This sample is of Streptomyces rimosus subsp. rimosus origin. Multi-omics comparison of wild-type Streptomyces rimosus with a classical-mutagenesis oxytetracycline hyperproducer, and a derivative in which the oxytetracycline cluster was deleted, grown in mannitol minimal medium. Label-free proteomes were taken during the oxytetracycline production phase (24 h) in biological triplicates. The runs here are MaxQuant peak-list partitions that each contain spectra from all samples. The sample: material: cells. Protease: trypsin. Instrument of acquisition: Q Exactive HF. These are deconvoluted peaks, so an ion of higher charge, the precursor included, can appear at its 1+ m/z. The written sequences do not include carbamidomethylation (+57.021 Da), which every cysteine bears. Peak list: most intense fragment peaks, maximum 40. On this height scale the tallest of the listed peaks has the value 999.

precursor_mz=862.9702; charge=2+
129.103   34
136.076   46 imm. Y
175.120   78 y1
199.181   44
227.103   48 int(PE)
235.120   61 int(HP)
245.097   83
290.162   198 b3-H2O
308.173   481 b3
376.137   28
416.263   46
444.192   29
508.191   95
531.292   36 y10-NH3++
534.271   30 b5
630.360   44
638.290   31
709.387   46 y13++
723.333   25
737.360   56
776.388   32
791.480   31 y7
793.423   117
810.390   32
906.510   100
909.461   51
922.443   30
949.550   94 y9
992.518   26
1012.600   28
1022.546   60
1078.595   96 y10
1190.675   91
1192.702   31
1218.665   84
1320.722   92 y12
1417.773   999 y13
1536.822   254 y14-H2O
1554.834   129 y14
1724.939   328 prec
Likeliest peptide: AVHPELESAAYGLLVR
Reliability: 99%
Also possible: none in contention
Formula: C78H125N21O23 | Matched intensity: 72% | Backbone bonds with an ion: 8 of 15 | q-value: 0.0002 | Source protein: MarR family protein (SRIMR7_12880, A0ABY3Z0G8) | Species: Streptomyces rimosus | Neutral mass: 1723.926 Da